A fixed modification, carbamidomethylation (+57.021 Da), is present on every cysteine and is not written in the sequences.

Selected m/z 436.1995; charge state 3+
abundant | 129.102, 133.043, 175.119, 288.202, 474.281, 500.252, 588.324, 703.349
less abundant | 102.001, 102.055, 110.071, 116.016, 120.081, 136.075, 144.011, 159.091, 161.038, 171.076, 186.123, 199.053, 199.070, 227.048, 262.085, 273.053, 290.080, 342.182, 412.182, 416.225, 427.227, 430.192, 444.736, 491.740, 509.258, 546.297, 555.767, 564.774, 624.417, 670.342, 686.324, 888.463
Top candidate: CEEGKDNWIR
Confidence: confident
Chemical formula: C54H83N17O19S; Matched intensity: 63%; Cleavages seen: 8 of 9; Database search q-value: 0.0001; Source protein: Titin (TTN, Q8WZ42); Position in protein: 14258-14267; Protein's organism: Homo sapiens; Residues whose order the peaks leave open: C1-E2
Assignments: y1+ 175.119; y2+ 288.202; y3+ 474.281; y4+ 588.324; y5+ 703.349; y6++ 416.225; y7+ 888.463; y7++ 444.736; y8++ 509.258; b2+ 290.080; y5-NH3+ 686.324; y8-H2O++ 500.252; y9-H2O++ 564.774; a1+ 133.043; a2+ 262.085; parent-H2O+++ 430.192; int. GK 186.123; immonium E 102.055; immonium W 159.091

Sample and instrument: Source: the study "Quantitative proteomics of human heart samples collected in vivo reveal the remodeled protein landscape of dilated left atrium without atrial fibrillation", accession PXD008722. This one is from Homo sapiens. Experimental condition: material: right atrium biopsy; clinical group: mitral valve regurgitation; fraction: 12. Protein cleavage by trypsin. Fragmentation by HCD; spectra measured on Q Exactive.